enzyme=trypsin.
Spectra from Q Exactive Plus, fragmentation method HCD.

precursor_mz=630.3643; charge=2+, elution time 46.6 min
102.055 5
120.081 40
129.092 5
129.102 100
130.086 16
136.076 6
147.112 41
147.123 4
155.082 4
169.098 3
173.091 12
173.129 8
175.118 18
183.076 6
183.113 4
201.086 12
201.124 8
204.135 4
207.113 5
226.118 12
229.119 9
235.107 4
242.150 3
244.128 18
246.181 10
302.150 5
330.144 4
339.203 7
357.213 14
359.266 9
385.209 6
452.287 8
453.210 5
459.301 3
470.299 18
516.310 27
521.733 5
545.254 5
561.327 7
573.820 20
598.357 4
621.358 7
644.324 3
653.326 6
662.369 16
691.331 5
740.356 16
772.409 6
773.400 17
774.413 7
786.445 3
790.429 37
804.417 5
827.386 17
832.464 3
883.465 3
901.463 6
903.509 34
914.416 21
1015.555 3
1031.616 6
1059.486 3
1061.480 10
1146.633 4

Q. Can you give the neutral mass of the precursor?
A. Subtract 1.00728 from the m/z and multiply the result by 2: 1258.714 Da.

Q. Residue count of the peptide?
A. It contains 11 residues.

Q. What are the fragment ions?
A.
- 129.102: y1-H2O
- 147.112: y1
- 790.429: y7
- 903.509: y8
- 516.310: y9^2+
- 573.820: y10^2+
- 470.299: b4
- 244.128: DK internal
- 773.400: y7-NH3
- 130.086: y1-NH3
- 662.369: y6
- 357.213: b3
- 246.181: y2
- 359.266: y3
- 229.119: b2
- 201.124: a2
- 452.287: b4-H2O
- 339.203: b3-H2O
- 561.327: y5
- 621.358: precursor-H2O^2+
- 385.209: b7-NH3^2+
- 901.463: b8
- 1031.616: y9
- 772.409: y7-H2O
- 1146.633: y10
- 598.357: b5
- 883.465: b8-H2O
- 786.445: b7
- 242.150: IQ internal

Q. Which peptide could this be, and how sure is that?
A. IDKIQTSDLVK (high)
Likely also present: EAFSSSTVYDR/2 at m/z 631.29, with y1 175.118, b2 201.086, y3 453.210, y5 653.326, y6 740.356, y7 827.386